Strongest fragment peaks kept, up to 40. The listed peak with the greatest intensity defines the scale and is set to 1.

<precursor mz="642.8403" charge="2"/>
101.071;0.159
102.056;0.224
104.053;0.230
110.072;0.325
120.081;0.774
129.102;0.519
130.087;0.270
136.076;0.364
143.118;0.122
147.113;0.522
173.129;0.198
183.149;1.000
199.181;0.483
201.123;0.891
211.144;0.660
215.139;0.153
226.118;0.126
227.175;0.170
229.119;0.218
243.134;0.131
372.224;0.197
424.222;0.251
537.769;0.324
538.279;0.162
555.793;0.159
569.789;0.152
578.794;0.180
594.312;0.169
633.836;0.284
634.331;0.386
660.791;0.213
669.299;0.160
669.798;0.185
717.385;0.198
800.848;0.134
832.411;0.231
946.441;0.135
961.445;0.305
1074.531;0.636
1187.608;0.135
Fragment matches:
102.056 Imm-E
110.072 Imm-H
129.102 y1-H2O
130.087 y1-NH3
136.076 Imm-Y
147.113 y1
183.149 a2
199.181 internal-II-CO
211.144 b2
215.139 internal-IE-CO
227.175 internal-II
243.134 internal-IE
424.222 y4
537.769 y9++
569.789 b10++
594.312 y10++
633.836 p-H2O++
634.331 p-NH3++
717.385 y6
832.411 y7
961.445 y8
1074.531 y9
1187.608 y10
Match: PIIEDRHGGYK
Posterior probability: 0.99
Chemical formula: C57H89N17O17
Calculated mass: 1283.6622 Da
Matched intensity: 65%
Bond coverage: 7 of 10
Taxon: Homo sapiens
Precursor neutral mass: 1283.666 Da

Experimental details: Sample origin: Homo sapiens. Experimental condition: material: colorectal tissue, microdissected cells (FFPE); clinical group: adenoma. The fragmentation method was HCD.